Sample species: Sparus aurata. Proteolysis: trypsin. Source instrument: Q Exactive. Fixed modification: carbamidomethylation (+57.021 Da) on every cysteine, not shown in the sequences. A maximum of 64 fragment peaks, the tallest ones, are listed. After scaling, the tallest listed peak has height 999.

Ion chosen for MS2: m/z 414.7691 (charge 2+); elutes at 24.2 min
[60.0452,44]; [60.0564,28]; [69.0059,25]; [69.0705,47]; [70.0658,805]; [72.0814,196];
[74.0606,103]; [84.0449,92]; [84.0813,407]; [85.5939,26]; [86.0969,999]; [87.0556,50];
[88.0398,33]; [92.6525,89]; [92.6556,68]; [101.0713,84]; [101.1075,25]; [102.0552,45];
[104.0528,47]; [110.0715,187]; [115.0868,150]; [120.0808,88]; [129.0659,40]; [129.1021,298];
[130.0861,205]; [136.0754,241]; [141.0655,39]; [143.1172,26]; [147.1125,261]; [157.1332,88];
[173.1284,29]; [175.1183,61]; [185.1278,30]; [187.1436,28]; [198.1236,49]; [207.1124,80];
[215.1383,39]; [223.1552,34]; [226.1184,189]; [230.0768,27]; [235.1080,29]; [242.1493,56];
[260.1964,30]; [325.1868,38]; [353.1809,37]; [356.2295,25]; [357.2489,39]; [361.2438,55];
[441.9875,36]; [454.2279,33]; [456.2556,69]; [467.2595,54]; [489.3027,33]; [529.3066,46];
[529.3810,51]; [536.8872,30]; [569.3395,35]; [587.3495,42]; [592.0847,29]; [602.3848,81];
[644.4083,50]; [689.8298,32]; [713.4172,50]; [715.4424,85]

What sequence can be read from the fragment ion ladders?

At charge 2+, a precursor m/z of 414.7691 gives a neutral mass of 827.524 Da.

Reading the y ions from the C-terminus, with water plus a proton (19.018) as the start:
y1 147.1125: +128.0947 = K
y2 260.1964: +113.0839 = L/I
y4 529.3810: +269.1846 = perhaps L/I + R (order unknown)
y5 644.4083: +115.0273 = D
y6 715.4424: +71.0341 = A
Between the last y ion and the whole peptide (MH+): 113.09 = L/I

Reading from the N-terminal end, the b series starts at a proton (1.007):
b2 185.1278: +184.1205 = perhaps A + L/I (order unknown)
b4 456.2556: +271.1278 = perhaps D + R (order unknown)
b5 569.3395: +113.0839 = L/I
(MH+ - H2O) less the final b ion: 241.18 = perhaps K + L/I (order unknown)

Between the cleavages of b 456.2556 and y 529.3810, by the precursor mass: 156.10 = R

Record: peptide IADRIIK, matched; mass 827.523 Da, calculated. The steps do not tell L from I, so the letters chosen there are not shown by the ladders.

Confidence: very high, 98%
Peak assignments: 84.0813 K-NH3 immonium; 86.0969 L/I immonium; 88.0398 D immonium; 101.1075 K immonium; 129.1021 y1-H2O; 130.0861 y1-NH3; 147.1125 y1; 157.1332 a2; 185.1278 b2; 260.1964 y2; 456.2556 b4; 529.3810 y4; 569.3395 b5; 644.4083 y5; 715.4424 y6